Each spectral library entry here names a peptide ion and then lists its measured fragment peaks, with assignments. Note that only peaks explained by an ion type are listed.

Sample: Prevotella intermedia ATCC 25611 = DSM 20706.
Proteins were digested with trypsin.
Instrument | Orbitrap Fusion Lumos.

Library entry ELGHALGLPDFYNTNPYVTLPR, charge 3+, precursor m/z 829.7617
(110.071 3) imm H
(120.080 18) imm F
(136.075 25) imm Y
(175.118 4) y1
(198.087 4) int NT-H2O
(213.087 18) int PD
(216.098 8) int NT
(233.128 5) int PY-CO
(255.145 5) y2-NH3
(261.123 7) int PY
(272.172 19) y2
(278.114 4) int YN
(360.155 8) int PDF
(360.191 3) int PYV
(385.256 8) y3
(409.219 3) a4
(419.204 4) b4-H2O
(423.248 15) y7 2+
(437.214 4) b4
(480.259 4) a5
(486.304 31) y4
(490.241 6) b5-H2O
(502.265 3) b10 2+
(508.252 12) b5
(523.219 3) int PDFY
(585.372 19) y5
(593.341 4) a6
(603.326 5) b6-H2O
(621.336 13) b6
(637.260 6) int PDFYN
(660.346 9) b7-H2O
(678.358 18) b7
(748.436 15) y6
(763.446 12) a8
(773.430 16) b8-H2O
(791.441 50) b8
(845.488 100) y7
(942.509 3) y8-NH3
(959.530 28) y8
(985.512 7) b10-H2O
(1003.520 18) b10
(1060.579 18) y9
(1122.588 3) a11
(1132.584 3) b11-H2O
(1150.588 22) b11
(1156.609 5) y10-H2O
(1157.600 8) y10-NH3
(1174.621 22) y10
(1295.642 4) b12-H2O
(1313.653 8) b12
(1320.666 4) y11-NH3
(1337.680 5) y11
(1642.773 3) b15
Est. probability: 99%